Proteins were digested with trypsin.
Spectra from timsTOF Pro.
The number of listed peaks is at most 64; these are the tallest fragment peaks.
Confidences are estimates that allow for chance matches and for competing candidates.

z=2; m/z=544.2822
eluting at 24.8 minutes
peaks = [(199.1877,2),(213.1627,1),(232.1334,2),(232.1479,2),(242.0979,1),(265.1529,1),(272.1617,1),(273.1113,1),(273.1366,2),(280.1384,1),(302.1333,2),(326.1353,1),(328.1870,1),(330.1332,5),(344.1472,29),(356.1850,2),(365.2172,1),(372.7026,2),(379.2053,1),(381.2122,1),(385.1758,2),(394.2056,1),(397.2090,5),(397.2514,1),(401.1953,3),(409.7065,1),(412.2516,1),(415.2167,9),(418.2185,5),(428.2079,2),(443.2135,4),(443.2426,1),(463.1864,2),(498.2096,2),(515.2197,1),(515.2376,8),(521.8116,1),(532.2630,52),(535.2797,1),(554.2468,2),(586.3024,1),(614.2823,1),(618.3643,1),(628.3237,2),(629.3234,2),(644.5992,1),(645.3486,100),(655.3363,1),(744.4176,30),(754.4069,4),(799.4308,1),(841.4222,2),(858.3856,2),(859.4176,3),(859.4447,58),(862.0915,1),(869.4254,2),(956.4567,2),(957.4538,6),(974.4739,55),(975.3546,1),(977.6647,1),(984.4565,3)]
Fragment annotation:
418.2185 y3 +WGR
532.2630 y4 +N
645.3486 y5 +L
744.4176 y6 +V
859.4447 y7 +D
974.4739 y8 +D
344.1472 b3 +LDD
443.2135 b4 +V
401.1953 y3-17
515.2376 y4-17
628.3237 y5-17
841.4222 y7-18
956.4567 y8-18
957.4538 y8-17
326.1353 b3-18
415.2167 a4
535.2797 p-18(2+)
328.1870 internal-DVL
330.1332 internal-DDV
Putative peptide: LDDVLNWGR, probability 0.99
Mods: none | Chemical formula: C48H74N14O15 | Theoretical neutral mass: 1086.5458 Da | Bond coverage: 6 of 8 | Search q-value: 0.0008 | Precursor neutral mass: 1086.550 Da